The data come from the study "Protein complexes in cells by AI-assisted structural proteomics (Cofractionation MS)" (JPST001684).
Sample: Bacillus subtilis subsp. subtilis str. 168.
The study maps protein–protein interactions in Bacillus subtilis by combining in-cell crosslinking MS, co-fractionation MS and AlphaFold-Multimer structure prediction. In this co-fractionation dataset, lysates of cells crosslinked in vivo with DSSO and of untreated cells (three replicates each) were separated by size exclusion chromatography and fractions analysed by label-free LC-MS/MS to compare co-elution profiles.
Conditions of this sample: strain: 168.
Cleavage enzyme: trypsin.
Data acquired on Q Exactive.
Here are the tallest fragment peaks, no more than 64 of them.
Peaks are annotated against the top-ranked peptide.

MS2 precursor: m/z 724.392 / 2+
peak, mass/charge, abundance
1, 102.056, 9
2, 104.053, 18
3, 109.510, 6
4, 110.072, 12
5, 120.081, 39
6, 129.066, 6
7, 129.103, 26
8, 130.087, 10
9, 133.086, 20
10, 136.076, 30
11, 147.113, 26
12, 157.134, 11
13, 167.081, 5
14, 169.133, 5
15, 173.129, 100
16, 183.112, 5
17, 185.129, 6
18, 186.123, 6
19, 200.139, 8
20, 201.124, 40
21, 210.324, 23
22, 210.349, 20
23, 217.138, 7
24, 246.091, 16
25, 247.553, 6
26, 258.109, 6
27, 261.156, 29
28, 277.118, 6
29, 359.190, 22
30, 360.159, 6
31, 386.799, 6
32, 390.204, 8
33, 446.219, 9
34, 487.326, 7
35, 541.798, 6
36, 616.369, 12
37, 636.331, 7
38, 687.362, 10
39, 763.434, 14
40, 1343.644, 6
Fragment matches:
102.06  imm(E)
120.08  imm(F)
129.10  y1-H2O
130.09  y1-NH3
147.11  y1
173.13  a2
183.11  b2-H2O
201.12  b2
258.11  internal EQ
261.16  y2
277.12  internal FE
390.20  internal IFE
487.33  y4
616.37  y5
763.43  y6
Rank 1: SLEQNIFELINK
Chance of being right: 0.99
Formula: C65H106N16O21 | Monoisotopic mass: 1446.7718 Da | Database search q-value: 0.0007 | Protein: DNA polymerase III subunit delta (holA, P54459) | Species: Bacillus subtilis | Residues whose order the peaks leave open: S1-L2, E3-I6